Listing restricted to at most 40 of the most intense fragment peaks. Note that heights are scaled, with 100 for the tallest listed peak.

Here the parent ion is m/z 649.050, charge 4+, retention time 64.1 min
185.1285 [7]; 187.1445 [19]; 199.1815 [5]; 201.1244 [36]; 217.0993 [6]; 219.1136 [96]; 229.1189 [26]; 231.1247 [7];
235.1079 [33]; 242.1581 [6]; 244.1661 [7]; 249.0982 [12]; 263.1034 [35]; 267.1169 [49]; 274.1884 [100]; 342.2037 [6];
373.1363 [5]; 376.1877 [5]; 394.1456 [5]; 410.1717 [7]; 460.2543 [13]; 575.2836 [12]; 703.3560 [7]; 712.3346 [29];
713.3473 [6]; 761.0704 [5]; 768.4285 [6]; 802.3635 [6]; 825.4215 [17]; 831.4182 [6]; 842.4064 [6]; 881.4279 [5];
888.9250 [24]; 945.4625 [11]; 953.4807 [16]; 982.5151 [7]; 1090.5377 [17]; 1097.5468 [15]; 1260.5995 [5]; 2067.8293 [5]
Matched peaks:
201.12 internal-LD-CO
229.12 internal-LD
235.11 internal-FD-CO
263.10 internal-FD
267.12 a2
274.19 y2
373.14 internal-DEQ
376.19 internal-DFL
394.15 internal-MFD
410.17 internal-FDF
460.25 y4
575.28 y5
712.33 y6
825.42 y7
831.42 y14 2+
888.93 y15 2+
945.46 y16 2+
953.48 y8
1090.54 y9
Candidate: YMFDFLDEQADKHQIHDADVR, 99%
Elemental formula: C114H165N31O37S
Monoisotopic mass: 2592.1703 Da
Matched intensity: 65%
Backbone bonds with an ion: 10 of 20
Measured neutral mass: 2592.171 Da
Stretches of unproven order: Y1-F5, E8-K12, A18-D19, V20-R21

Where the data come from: This sample is of Homo sapiens origin. The sample: material: cultured colon cancer cells; method: Q Exactive LC-MS/MS. The peptides come from proteins digested with trypsin. The fragments were produced by HCD.